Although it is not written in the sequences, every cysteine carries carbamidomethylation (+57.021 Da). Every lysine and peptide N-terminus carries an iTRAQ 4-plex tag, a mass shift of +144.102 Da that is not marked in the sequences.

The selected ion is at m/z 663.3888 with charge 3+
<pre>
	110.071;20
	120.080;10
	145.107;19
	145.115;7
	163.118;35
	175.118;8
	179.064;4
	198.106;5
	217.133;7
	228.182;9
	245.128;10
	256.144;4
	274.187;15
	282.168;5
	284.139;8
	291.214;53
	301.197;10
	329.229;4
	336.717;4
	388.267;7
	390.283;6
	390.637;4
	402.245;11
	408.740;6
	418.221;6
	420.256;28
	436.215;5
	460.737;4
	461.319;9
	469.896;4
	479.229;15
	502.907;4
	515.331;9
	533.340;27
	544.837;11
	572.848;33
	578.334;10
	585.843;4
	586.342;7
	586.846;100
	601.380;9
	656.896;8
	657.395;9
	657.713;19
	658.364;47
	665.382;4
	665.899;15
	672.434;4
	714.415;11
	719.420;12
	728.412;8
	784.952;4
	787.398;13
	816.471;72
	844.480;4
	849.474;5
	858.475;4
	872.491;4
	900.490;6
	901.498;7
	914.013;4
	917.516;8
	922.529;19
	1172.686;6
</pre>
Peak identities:
256.14 PW-CO internal
274.19 y1-NH3
284.14 PW internal
291.21 y1
402.25 y2-H2O
408.74 y5(2+)
420.26 y2
515.33 y3-H2O
533.34 y3
544.84 y6(2+)
578.33 b7-NH3(2+)
586.85 b7(2+)
601.38 y7(2+)
656.90 y8-H2O(2+)
657.40 y8-H2O(2+)+i
657.71 precursor-NH3(3+)
658.36 b4
665.90 y8(2+)
714.42 y9-H2O(2+)
719.42 y4
728.41 b9(2+)
784.95 b10(2+)
787.40 b5
816.47 y5
844.48 y11(2+)
849.47 b11(2+)
872.49 a6
900.49 b6
1172.69 b7
Proposed peptide: RELDELKPWIEK, probability 99%
Mods: only the fixed ones
Molecular formula: C83[13C]9H150N21[15N]3O24
Calculated mass: 1987.1468 Da
Precursor error: -1.1 ppm
Bond coverage: 9 of 11
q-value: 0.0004
Organism: Homo sapiens
Order not shown by the fragments: E2-D4

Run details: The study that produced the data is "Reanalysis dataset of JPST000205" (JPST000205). Species sampled: Homo sapiens. Sample conditions: strain: HCT116; material: cells; health: colorectal cancer; itraq mix: metastatic clone (116, 117) vs non-metastatic parent clone (114, 115). Digestion of the proteins employed trypsin. Mass spectrometer: LTQ Orbitrap Velos.